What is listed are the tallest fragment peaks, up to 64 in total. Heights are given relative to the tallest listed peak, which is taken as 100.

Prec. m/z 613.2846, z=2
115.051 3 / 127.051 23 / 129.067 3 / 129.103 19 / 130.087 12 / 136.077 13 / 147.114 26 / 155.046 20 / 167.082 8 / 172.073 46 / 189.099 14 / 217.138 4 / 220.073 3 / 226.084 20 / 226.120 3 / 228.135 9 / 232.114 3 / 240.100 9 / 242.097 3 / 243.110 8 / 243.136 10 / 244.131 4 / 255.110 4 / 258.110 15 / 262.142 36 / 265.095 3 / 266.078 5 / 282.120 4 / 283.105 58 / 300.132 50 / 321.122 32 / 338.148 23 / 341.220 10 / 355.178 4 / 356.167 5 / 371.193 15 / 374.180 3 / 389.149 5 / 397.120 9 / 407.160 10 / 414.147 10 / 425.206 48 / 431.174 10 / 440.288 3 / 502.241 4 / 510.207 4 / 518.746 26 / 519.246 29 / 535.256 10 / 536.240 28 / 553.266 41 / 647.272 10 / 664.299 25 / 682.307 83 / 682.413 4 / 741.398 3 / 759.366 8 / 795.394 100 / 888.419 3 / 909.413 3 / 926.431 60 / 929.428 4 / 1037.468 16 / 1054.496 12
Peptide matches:
  GNQMLEQYDK (99%)
PTMs: none | Monoisotopic mass: 1224.5445 Da | Matched intensity: 79% | Bonds covered: 8 of 9 | Protein match: Protein-L-isoaspartate(D-aspartate) O-methyltransferase (PCMT1, P22061) | Protein positions: 188-197 | Residues the ladder does not order: G1-N2
What each peak is:
115.051 3 <none> / 127.051 23 <none> / 129.067 3 <none> / 129.103 19 <y1-H2O> / 130.087 12 <y1-NH3> / 136.077 13 <imm. Y> / 147.114 26 <y1> / 155.046 20 <b2-NH3> / 167.082 8 <none> / 172.073 46 <b2> / 189.099 14 <none> / 217.138 4 <none> / 220.073 3 <none> / 226.084 20 <none> / 226.120 3 <none> / 228.135 9 <none> / 232.114 3 <none> / 240.100 9 <EQ-H2O internal> / 242.097 3 <none> / 243.110 8 <NQ internal> / 243.136 10 <LE internal> / 244.131 4 <y2-H2O> / 255.110 4 <none> / 258.110 15 <EQ internal> / 262.142 36 <y2> / 265.095 3 <none> / 266.078 5 <none> / 282.120 4 <b3-H2O> / 283.105 58 <b3-NH3> / 300.132 50 <b3> / 321.122 32 <none> / 338.148 23 <none> / 341.220 10 <none> / 355.178 4 <none> / 356.167 5 <MLE-H2O internal> / 371.193 15 <LEQ internal> / 374.180 3 <MLE internal> / 389.149 5 <none> / 397.120 9 <none> / 407.160 10 <QYD internal> / 414.147 10 <b4-NH3> / 425.206 48 <y3> / 431.174 10 <b4> / 440.288 3 <none> / 502.241 4 <none> / 510.207 4 <none> / 518.746 26 <y8-H2O(2+)> / 519.246 29 <y8-H2O(2+) 13C> / 535.256 10 <y4-H2O> / 536.240 28 <y4-NH3> / 553.266 41 <y4> / 647.272 10 <none> / 664.299 25 <y5-H2O> / 682.307 83 <y5> / 682.413 4 <none> / 741.398 3 <none> / 759.366 8 <none> / 795.394 100 <y6> / 888.419 3 <none> / 909.413 3 <y7-NH3> / 926.431 60 <y7> / 929.428 4 <none> / 1037.468 16 <y8-NH3> / 1054.496 12 <y8>

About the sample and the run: The sample derives from Homo sapiens. Fragmentation was carried out by HCD.